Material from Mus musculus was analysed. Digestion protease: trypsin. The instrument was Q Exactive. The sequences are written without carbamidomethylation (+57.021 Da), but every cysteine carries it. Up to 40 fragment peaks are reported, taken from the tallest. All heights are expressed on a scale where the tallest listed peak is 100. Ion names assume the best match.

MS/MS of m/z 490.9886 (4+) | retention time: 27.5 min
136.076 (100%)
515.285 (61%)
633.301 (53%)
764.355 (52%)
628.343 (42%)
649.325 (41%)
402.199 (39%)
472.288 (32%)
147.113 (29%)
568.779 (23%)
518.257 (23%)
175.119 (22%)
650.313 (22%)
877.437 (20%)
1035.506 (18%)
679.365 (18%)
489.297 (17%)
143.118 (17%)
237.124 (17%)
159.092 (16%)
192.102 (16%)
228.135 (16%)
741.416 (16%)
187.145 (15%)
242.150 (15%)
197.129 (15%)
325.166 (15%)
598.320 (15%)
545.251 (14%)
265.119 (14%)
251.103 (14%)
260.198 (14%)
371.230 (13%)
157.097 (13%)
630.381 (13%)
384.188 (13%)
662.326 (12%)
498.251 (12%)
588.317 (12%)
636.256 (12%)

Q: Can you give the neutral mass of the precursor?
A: 1959.925 Da, from (m/z − 1.00728) × 4.

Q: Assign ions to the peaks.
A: 147.113 = y1+ | 489.297 = y3+ | 649.325 = y4+ | 325.166 = y4++ | 764.355 = y5+ | 877.437 = y6+ | 1035.506 = y8+ | 518.257 = y8++ | 568.779 = y9++ | 650.313 = y10++ | 402.199 = b4+ | 515.285 = b5+ | 662.326 = b6+ | 384.188 = b4-H2O+ | 598.320 = b6-CH4SO+ | 237.124 = internal-YT-CO | 265.119 = internal-YT | 136.076 = imm Y | 159.092 = imm W

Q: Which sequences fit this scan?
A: KGTDIM[+15.9949]YTGTLDCWRK (0.99)

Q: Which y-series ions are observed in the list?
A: y1, y3, y4, y5, y6, y8, y9 and y10.

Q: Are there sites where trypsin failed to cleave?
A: After K1 and R15; 2 in total.

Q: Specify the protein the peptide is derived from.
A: ADP/ATP translocase 2 (Slc25a5, P51881), residues 245 to 260.